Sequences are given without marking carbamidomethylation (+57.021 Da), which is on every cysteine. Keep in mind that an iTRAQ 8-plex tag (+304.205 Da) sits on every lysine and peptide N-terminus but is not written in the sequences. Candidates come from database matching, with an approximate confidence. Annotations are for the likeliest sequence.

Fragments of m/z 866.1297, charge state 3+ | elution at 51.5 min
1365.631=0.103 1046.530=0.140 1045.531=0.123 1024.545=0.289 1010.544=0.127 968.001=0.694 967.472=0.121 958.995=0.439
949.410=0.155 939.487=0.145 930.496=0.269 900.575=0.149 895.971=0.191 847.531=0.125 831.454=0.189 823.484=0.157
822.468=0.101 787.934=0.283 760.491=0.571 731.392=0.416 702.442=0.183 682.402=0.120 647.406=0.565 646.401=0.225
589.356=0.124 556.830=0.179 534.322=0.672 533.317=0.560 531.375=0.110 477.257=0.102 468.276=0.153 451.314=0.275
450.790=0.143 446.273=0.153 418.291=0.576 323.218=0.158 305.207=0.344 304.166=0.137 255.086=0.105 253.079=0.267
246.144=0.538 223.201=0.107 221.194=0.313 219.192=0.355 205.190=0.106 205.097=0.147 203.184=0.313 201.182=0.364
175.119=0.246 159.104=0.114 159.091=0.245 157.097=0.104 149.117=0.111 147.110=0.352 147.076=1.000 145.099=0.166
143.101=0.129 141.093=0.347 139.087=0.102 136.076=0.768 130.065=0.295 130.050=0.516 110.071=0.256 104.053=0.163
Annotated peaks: 147.076 (y1 +Q); 246.144 (y2 +V); 468.276 (b1 +Y); 900.575 (b2 +K); 450.790 (b2^2); 556.830 (b4^2 +PD); 731.392 (b7^2 +AYD); 787.934 (b8^2 +L); 831.454 (b9^2 +S); 895.971 (b10^2 +E); 939.487 (b11^2 +S); 968.001 (b12^2 +G); 1024.545 (b13^2 +L); 130.050 (y1-NH3); 958.995 (b12-H2O^2); 304.166 (internal VGF); 136.076 (imm(Y))
Top candidate: YKPDAYDLSESGLVGFVQ 99%
Chemical formula: C105[13C]14H182N26[15N]2O36; Monoisotopic mass: 2595.3682 Da; Bond coverage: 12 of 17; Observed mass: 2595.367 Da; Peptide ends: one end was not made by the enzyme

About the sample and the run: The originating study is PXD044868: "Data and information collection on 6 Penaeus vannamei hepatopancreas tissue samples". Biological source: Penaeus vannamei. Sample details: material: hepatopancreas; treatment: white spot syndrome virus infection; time: 12 h post infection. The protein sample was treated with trypsin for digestion. Measurements were performed with Q Exactive HF as the instrument.